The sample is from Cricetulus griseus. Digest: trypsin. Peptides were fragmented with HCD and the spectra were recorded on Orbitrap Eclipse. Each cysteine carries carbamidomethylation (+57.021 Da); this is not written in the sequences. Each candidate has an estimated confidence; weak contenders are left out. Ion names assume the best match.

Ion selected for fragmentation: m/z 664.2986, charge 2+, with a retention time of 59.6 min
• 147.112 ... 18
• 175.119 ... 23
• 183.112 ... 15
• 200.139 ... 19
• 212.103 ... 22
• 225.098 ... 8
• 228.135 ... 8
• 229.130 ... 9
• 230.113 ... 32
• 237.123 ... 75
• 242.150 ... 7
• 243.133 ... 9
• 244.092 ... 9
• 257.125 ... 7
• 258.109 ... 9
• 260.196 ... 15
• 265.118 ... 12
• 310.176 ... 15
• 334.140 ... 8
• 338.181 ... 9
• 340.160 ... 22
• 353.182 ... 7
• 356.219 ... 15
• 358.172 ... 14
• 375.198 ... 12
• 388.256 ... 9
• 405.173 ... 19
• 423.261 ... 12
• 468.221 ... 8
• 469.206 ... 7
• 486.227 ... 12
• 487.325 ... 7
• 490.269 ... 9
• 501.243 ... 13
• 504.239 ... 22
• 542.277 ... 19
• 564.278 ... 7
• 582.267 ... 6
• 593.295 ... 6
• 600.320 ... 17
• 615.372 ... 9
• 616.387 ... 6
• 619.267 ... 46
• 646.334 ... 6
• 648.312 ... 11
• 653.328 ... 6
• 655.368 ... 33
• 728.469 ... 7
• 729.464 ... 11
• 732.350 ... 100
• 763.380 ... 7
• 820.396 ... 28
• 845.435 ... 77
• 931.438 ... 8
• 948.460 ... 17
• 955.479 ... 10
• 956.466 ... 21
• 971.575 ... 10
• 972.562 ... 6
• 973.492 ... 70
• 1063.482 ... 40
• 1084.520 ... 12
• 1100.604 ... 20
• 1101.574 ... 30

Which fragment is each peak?
175.119 = y1, 237.123 = a2, 265.118 = b2, 338.181 = y2, 501.243 = y3, 600.320 = y4, 763.380 = y5, 820.396 = y6, 931.438 = y7-NH3, 948.460 = y7, 1063.482 = y8

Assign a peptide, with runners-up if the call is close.
TYDQGYVYYR, 0.99

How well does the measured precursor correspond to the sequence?
Taking 664.3013 as the calculated m/z, the error equals -4.1 ppm.

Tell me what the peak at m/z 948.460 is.
What appears at m/z 948.460 is y7, namely the last 7 residues (QGYVYYR), charge 1+.

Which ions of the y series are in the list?
y1, y2, y3, y4, y5, y6, y7 and y8.